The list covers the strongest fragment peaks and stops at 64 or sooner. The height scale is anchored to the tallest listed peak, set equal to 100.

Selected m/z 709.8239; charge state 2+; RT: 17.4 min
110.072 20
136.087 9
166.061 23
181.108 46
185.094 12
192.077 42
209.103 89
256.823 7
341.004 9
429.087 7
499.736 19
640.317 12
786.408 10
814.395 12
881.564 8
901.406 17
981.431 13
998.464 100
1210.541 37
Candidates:
1. AHPDPSSSPSHGSR, probability 0.90
Formula: C57H87N21O22
Theoretical neutral mass: 1417.6335 Da
Cleavages seen: 4 of 13
Observed mass: 1417.633 Da
Order not shown by the fragments: A1-H2, P3-D4, P9-R14
Fragment assignments: 110.072: H immonium, 181.108: a2, 185.094: internal PS, 209.103: b2, 499.736: y10++, 640.317: y6, 901.406: y9, 981.431: y10-NH3, 998.464: y10, 1210.541: y12

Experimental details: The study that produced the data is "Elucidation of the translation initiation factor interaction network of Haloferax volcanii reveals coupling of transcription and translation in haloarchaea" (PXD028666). Sample origin: Haloferax volcanii. Experimental condition: material: cytoplasmic extract, nickel affinity eluate; extract: His6-tag co-affinity isolation, tryptic digest. Peptides were produced with trypsin as the protease. Recorded with HCD fragmentation (instrument: LTQ Orbitrap Velos).